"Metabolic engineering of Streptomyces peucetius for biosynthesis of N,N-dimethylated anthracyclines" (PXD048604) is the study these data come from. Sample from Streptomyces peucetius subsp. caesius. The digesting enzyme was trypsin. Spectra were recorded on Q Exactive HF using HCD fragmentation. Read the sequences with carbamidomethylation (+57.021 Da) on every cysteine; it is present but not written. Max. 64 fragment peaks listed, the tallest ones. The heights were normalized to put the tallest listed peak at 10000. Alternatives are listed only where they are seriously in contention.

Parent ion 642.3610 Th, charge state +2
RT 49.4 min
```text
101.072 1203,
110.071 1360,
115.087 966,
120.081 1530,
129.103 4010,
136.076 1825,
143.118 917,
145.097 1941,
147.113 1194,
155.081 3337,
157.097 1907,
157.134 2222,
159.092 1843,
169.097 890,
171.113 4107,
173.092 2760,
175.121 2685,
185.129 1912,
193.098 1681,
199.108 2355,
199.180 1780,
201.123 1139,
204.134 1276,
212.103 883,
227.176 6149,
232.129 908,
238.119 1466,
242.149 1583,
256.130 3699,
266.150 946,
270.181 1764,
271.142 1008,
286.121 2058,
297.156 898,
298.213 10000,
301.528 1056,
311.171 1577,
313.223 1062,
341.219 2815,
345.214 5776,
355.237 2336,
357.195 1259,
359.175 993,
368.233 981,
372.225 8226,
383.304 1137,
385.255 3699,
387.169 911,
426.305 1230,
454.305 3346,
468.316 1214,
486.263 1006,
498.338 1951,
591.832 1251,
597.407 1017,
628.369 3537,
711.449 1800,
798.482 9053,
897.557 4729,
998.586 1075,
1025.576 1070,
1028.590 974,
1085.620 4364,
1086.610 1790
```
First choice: TPGMVSNVLPLR
Confidence in the match: 0.99
Chemical formula: C56H98N16O16S | Precursor mass error: +0.5 ppm | Intensity explained: 33% | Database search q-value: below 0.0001
Annotated peaks: 171.113 [a2], 175.121 [y1], 199.108 [b2], 238.119 [b3-H2O], 256.130 [b3], 286.121 [int PGM], 359.175 [a4], 368.233 [y3-NH3], 385.255 [y3], 387.169 [b4], 498.338 [y4], 591.832 [y11²⁺], 597.407 [y5], 711.449 [y6], 798.482 [y7], 897.557 [y8], 1028.590 [y9], 1085.620 [y10]